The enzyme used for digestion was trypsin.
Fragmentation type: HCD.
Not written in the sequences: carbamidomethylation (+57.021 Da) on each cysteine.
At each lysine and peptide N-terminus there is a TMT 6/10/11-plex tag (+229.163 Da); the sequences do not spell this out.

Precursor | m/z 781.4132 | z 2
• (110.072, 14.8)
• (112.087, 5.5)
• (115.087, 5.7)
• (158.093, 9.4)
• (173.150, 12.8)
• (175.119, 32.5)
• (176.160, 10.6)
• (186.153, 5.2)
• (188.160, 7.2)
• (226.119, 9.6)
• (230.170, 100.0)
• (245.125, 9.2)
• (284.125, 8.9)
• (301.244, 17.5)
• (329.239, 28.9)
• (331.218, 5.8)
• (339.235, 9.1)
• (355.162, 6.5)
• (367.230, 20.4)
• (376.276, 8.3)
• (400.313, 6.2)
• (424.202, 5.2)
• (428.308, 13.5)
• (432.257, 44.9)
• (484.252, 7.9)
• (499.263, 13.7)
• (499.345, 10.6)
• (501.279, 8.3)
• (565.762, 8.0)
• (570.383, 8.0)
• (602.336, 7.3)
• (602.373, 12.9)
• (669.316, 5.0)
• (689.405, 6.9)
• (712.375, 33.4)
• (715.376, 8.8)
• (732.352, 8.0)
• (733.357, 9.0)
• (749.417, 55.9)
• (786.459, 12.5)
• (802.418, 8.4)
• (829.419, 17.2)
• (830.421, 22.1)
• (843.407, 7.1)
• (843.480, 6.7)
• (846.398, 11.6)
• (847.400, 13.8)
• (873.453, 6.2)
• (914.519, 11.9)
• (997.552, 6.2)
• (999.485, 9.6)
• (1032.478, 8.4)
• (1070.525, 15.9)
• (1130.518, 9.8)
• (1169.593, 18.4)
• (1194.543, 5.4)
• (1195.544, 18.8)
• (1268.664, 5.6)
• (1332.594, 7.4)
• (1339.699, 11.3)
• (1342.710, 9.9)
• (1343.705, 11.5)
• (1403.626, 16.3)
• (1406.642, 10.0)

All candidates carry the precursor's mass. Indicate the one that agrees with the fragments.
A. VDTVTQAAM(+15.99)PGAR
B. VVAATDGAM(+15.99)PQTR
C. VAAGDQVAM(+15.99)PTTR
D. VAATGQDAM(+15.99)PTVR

Choice B, VVAATDGAM(+15.99)PQTR.

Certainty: secure
What each peak is:
ion	m/z
y1	175.119
y4	501.279
b1	329.239
b2	428.308
b3	499.345
b4	570.383
b6	786.459
b7	843.480
b8	914.519
y1-NH3	158.093
y4-NH3	484.252
y7-CH4SO	712.375
y10-CH4SO	999.485
y11-CH4SO	1070.525
y12-CH4SO	1169.593
b9-CH4SO	997.552
b11-H2O	1268.664
a1	301.244
a2	400.313
precursor-CH4SO(2+)	749.417
immonium R-NH3	112.087
intact tag	230.170